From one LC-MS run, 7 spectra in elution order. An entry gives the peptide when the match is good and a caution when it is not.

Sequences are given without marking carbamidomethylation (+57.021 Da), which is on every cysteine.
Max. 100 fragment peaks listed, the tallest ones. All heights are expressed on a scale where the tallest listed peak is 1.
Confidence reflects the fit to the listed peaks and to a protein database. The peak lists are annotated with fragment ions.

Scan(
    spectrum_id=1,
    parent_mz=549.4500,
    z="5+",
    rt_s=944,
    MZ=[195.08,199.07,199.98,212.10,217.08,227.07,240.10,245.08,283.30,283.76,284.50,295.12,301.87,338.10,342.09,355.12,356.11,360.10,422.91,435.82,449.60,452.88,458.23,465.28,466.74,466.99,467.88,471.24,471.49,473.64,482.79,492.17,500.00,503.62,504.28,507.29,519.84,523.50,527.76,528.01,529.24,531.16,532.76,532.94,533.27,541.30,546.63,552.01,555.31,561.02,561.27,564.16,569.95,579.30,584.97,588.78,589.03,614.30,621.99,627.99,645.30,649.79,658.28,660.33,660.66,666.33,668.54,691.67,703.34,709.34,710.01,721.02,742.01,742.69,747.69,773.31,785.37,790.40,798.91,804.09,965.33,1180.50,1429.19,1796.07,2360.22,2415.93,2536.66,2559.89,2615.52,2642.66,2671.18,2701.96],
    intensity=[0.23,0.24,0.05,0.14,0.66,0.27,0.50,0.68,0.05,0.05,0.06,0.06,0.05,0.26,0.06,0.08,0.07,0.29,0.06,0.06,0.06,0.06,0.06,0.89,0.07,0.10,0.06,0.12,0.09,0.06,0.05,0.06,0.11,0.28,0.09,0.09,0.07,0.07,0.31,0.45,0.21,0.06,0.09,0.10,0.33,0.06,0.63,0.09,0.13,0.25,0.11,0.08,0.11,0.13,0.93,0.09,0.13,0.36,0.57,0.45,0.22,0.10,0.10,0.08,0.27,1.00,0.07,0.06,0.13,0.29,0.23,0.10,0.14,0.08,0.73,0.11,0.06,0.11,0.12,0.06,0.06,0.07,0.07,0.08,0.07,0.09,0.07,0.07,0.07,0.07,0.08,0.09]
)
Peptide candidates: no peptide assigned

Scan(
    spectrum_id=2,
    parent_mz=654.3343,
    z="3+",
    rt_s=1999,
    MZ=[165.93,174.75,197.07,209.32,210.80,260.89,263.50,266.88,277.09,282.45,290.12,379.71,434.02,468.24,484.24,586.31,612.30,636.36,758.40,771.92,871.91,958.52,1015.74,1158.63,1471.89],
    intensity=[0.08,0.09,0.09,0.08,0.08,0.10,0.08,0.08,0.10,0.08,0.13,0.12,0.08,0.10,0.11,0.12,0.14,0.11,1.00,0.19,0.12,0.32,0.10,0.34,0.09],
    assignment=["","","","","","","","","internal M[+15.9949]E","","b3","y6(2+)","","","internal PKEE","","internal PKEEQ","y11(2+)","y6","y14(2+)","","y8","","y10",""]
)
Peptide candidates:
1. AAM[+15.9949]EN[+0.9840]GVLTVTVPKEEQK (fairly high)

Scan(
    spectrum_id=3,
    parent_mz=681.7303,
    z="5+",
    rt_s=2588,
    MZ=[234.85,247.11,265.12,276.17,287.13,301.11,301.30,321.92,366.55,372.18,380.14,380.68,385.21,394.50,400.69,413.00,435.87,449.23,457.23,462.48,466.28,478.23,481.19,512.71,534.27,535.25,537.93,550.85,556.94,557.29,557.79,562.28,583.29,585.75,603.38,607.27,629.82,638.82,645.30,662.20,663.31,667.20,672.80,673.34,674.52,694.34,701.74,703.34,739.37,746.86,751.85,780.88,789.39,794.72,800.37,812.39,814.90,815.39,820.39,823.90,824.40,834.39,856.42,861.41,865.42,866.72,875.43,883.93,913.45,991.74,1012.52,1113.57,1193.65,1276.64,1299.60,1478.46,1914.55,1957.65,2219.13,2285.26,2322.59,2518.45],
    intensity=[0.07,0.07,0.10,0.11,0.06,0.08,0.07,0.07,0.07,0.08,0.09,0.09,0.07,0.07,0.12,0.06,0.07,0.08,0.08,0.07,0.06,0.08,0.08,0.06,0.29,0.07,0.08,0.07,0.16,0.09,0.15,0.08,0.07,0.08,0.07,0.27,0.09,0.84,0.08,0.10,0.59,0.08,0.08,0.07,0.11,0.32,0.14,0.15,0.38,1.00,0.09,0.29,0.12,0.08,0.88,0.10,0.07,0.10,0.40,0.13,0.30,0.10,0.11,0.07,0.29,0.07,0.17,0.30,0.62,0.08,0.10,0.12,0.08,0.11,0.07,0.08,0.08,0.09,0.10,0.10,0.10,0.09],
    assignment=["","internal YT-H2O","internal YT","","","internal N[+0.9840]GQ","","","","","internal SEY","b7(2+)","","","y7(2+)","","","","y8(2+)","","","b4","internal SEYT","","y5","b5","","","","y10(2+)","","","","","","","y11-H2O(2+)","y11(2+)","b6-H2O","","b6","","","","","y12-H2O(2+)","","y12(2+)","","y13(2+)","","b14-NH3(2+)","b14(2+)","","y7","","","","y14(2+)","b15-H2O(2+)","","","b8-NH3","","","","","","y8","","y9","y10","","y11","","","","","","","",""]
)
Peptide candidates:
1. FSKN[+0.9840]GQPIYHFVGTSTFSEYTVLHEGCVAK (medium)

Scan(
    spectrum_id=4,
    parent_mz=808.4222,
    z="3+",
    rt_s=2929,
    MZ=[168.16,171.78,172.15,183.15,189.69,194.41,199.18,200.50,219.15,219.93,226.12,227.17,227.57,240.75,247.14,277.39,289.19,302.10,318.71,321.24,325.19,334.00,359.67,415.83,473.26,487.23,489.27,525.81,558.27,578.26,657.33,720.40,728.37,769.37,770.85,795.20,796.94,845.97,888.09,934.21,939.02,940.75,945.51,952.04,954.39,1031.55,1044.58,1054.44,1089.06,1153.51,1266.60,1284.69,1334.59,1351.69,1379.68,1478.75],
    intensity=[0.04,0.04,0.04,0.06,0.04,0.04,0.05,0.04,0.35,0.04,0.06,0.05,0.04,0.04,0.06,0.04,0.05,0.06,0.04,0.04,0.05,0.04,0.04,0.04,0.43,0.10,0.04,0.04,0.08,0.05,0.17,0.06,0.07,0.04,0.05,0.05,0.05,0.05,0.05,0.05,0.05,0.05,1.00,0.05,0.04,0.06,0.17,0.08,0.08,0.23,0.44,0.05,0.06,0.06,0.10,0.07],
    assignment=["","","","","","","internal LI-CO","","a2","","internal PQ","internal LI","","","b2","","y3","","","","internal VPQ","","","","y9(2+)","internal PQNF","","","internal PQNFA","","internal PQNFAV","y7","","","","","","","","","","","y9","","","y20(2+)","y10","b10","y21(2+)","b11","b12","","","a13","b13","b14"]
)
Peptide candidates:
1. VFDGELQEGGVLIVPQNFAVAAK, carrying a sodium ion in place of a proton (+21.982 Da) at an undetermined site (low)

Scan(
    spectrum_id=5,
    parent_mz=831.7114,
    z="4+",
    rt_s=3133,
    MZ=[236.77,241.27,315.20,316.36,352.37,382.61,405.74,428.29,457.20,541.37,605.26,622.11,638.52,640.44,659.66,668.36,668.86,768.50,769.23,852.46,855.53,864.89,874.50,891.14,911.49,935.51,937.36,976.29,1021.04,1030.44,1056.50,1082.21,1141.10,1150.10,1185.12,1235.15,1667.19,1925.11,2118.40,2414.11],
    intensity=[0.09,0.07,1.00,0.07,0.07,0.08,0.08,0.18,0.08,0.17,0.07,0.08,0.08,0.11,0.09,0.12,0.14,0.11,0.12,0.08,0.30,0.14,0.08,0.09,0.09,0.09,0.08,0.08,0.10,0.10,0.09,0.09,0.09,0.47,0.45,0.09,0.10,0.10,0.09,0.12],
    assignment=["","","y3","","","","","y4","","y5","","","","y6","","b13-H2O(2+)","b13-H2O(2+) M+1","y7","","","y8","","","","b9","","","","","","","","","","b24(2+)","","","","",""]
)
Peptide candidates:
1. EN[+0.9840]GTLKPVAIELSLPHPAGDLSGAVSQVILPAK isolated at M+1 (fairly high)

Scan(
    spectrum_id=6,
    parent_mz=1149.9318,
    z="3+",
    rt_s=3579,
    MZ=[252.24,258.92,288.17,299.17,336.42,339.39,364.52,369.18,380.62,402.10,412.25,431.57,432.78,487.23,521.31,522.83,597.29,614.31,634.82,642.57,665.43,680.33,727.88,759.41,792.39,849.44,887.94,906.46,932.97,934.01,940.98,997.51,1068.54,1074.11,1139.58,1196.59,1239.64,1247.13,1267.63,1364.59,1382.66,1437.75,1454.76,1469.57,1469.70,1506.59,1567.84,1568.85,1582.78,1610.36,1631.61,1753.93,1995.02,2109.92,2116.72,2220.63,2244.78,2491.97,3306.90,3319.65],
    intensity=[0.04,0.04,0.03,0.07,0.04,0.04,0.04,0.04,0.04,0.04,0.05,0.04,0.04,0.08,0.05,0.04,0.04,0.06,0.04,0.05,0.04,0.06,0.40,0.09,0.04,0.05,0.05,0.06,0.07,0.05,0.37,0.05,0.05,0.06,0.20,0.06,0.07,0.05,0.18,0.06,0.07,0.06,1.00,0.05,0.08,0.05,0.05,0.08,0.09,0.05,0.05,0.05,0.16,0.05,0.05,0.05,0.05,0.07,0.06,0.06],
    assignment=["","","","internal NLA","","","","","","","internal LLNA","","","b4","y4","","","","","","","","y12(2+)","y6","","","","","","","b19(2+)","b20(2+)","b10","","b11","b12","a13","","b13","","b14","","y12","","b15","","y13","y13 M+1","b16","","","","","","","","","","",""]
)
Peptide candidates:
1. TNDRPSIGNLAGAN[+0.9840]SLLNALPEEVIQHTFNLK (fairly high)

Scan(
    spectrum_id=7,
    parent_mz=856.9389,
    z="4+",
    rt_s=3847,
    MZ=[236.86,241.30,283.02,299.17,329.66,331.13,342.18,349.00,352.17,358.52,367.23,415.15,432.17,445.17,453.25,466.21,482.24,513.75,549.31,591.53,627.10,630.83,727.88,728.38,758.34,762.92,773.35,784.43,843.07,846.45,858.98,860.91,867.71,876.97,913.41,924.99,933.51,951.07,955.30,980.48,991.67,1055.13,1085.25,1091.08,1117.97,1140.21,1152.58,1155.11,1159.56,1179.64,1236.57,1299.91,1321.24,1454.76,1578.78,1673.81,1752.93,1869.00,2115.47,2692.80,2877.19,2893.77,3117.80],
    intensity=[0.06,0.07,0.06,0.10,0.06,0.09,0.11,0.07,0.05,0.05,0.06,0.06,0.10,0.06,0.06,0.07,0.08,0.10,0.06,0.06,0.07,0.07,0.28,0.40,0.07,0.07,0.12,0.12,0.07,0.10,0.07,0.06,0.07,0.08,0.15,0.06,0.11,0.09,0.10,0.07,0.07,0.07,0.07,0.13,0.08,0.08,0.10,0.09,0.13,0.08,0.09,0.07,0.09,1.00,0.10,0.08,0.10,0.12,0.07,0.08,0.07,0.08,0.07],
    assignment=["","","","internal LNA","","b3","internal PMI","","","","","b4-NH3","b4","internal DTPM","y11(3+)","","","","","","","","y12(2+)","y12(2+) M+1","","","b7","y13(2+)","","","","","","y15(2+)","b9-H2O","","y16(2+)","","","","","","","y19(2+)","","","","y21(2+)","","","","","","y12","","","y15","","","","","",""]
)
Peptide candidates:
1. TNDTPMIGTLAGAN[+0.9840]SLLNALPEEVIQHTFNLK isolated at M+1 (fairly high)

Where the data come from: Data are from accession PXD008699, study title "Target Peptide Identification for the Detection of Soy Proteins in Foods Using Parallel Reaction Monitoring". organism=Glycine max. The proteins underwent trypsin digestion. Data were collected with HCD fragmentation on Q Exactive.